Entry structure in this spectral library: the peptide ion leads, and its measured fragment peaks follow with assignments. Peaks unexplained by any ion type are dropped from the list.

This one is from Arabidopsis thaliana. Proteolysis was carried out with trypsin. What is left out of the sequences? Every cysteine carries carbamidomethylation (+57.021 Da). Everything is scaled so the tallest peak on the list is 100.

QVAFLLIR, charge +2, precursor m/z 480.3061
[
175.119=21 <y1>
200.140=37 <a2>
210.123=14 <b2-H2O>
288.201=15 <y2>
401.285=21 <y3>
471.301=44 <prec-H2O^2>
514.369=46 <y4>
661.442=36 <y5>
732.475=100 <y6>
]
Est. probability: 99%